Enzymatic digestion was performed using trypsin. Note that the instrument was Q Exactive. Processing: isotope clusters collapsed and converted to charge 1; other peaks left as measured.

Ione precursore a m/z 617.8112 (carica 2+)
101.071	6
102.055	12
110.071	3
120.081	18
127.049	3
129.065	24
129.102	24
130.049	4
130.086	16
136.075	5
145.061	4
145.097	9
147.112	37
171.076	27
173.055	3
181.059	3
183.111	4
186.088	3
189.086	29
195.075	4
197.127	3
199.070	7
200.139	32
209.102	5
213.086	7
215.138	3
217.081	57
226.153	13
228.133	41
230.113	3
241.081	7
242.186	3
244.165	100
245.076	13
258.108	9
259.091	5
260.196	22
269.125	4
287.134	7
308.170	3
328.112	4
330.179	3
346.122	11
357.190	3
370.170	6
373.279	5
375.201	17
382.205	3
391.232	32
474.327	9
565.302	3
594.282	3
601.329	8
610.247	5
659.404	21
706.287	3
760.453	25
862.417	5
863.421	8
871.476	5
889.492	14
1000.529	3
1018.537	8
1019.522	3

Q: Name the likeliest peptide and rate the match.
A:
#1 TDEETGQTILK - 0.99

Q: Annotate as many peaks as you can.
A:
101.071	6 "imm(Q)"
102.055	12 "imm(E)"
110.071	3 "n/a"
120.081	18 "n/a"
127.049	3 "n/a"
129.065	24 "n/a"
129.102	24 "y1-H2O"
130.049	4 "n/a"
130.086	16 "y1-NH3"
136.075	5 "n/a"
145.061	4 "n/a"
145.097	9 "n/a"
147.112	37 "y1"
171.076	27 "n/a"
173.055	3 "n/a"
181.059	3 "n/a"
183.111	4 "n/a"
186.088	3 "n/a"
189.086	29 "a2"
195.075	4 "n/a"
197.127	3 "n/a"
199.070	7 "b2-H2O"
200.139	32 "n/a"
209.102	5 "n/a"
213.086	7 "n/a"
215.138	3 "n/a"
217.081	57 "b2"
226.153	13 "n/a"
228.133	41 "n/a"
230.113	3 "n/a"
241.081	7 "n/a"
242.186	3 "y2-H2O"
244.165	100 "n/a"
245.076	13 "n/a"
258.108	9 "n/a"
259.091	5 "n/a"
260.196	22 "y2"
269.125	4 "internal TGQ-H2O"
287.134	7 "internal TGQ"
308.170	3 "n/a"
328.112	4 "b3-H2O"
330.179	3 "n/a"
346.122	11 "b3"
357.190	3 "n/a"
370.170	6 "n/a"
373.279	5 "y3"
375.201	17 "n/a"
382.205	3 "n/a"
391.232	32 "n/a"
474.327	9 "y4"
565.302	3 "n/a"
594.282	3 "n/a"
601.329	8 "n/a"
610.247	5 "n/a"
659.404	21 "y6"
706.287	3 "n/a"
760.453	25 "y7"
862.417	5 "n/a"
863.421	8 "n/a"
871.476	5 "y8-H2O"
889.492	14 "y8"
1000.529	3 "y9-H2O"
1018.537	8 "y9"
1019.522	3 "n/a"

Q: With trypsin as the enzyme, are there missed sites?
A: No missed cleavages.

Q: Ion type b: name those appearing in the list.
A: b2 and b3.

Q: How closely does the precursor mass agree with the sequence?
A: m/z (calc) = 617.8117; error = -0.8 ppm.

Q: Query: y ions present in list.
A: y1, y2, y3, y4, y6, y7, y8 and y9.